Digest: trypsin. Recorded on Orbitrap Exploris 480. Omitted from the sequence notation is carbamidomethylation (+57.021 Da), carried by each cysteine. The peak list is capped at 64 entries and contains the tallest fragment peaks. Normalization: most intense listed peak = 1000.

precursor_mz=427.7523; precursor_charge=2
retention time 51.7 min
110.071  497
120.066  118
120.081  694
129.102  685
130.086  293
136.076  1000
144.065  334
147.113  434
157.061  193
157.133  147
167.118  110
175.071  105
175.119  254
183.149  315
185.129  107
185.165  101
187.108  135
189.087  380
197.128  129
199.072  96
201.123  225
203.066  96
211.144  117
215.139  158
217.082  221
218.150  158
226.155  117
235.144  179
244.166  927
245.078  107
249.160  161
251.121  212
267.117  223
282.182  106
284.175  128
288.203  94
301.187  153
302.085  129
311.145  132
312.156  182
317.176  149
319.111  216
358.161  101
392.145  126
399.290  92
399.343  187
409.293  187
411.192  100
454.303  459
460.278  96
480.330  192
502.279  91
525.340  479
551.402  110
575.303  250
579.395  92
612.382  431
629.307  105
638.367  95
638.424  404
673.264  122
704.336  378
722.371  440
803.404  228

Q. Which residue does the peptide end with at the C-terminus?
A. It is lysine (K).

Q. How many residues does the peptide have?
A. 8 amino acid residues.

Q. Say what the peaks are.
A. 147.11 is y(1) +K | 244.17 is y(2) +P | 454.30 is y(4) +PL | 525.34 is y(5) +A | 638.42 is y(6) +L | 217.08 is b(2) +DT | 129.10 is y(1)-H2O | 130.09 is y(1)-NH3 | 226.16 is y(2)-H2O | 199.07 is b(2)-H2O | 312.16 is b(3)-H2O | 189.09 is a(2) | 282.18 is internal LAP

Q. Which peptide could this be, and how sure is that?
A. {"DTLAPLPK": "99%"}

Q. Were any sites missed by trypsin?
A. Count: 0.